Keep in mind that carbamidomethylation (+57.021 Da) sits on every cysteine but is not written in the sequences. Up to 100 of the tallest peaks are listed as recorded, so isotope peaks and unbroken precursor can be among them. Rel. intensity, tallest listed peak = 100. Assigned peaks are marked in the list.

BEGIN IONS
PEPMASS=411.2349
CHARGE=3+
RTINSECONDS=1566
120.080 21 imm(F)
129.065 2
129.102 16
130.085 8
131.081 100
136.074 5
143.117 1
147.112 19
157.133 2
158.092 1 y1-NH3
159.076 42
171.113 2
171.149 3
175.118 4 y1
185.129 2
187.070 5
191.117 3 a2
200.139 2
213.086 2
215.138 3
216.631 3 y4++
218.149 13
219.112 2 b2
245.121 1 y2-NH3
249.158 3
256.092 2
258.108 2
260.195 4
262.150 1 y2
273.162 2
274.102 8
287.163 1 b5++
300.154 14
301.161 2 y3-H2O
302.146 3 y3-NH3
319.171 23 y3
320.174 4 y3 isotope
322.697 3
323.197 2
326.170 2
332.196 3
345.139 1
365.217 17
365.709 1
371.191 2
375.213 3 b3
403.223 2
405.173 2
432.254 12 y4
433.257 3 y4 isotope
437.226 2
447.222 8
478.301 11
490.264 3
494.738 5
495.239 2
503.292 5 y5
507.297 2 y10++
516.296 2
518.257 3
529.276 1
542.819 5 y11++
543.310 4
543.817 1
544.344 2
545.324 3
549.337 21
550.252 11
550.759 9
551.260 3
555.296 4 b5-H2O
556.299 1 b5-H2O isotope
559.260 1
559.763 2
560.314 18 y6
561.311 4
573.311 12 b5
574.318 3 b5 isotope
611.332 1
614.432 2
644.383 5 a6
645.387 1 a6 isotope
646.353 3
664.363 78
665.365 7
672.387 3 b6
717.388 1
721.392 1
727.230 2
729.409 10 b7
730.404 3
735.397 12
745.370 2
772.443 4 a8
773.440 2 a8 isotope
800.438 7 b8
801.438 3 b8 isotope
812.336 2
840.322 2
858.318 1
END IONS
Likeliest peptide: FARPTVGALGSR [high]
Modifications: none; Chemical formula: C54H90N18O15; Precursor error: -0.4 ppm; Matched intensity: 25%; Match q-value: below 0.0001; Protein: Protein CLASP-2 (cls-2, P32744); Residues: 347-358; Species: Caenorhabditis elegans; Measured neutral mass: 1230.683 Da

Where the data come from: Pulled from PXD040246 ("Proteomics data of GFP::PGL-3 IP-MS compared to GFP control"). Species of origin: Caenorhabditis elegans. Digestion of the proteins employed trypsin. MS2 spectra: HCD, acquired on Orbitrap Exploris 480.